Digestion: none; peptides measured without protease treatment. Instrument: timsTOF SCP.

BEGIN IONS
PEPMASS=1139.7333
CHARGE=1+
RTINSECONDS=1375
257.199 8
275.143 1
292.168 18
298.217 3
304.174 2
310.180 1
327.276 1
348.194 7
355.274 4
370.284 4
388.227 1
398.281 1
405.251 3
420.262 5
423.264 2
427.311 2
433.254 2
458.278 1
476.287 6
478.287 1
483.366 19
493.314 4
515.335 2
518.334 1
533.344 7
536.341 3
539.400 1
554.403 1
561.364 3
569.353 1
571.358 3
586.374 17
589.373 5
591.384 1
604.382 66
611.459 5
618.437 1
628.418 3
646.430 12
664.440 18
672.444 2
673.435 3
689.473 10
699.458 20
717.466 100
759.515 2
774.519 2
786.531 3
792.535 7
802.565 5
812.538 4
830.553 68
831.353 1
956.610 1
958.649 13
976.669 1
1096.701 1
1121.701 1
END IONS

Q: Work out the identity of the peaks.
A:
310.18	y_2+
423.26	y_3+
536.34	y_4+
664.44	y_5+
792.54	y_6+
348.19	b_3+
476.29	b_4+
604.38	b_5+
717.47	b_6+
830.55	b_7+
958.65	b_8+
292.17	y_2-H2O+
405.25	y_3-H2O+
518.33	y_4-H2O+
458.28	b_4-H2O+
586.37	b_5-H2O+
699.46	b_6-H2O+
812.54	b_7-H2O+
689.47	a_6+
802.57	a_7+
1121.70	parent-H2O+
257.20	internal KK
355.27	internal KIL
370.28	internal KKI
420.26	internal YKK
483.37	internal KKIL
533.34	internal LYKK

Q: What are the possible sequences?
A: ALYKKILKY
Probability correct: 0.99

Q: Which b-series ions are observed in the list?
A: b3, b4, b5, b6, b7 and b8.

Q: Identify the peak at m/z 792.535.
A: m/z 792.535, ion y_6+, the last 6 residues (KKILKY), charge 1+.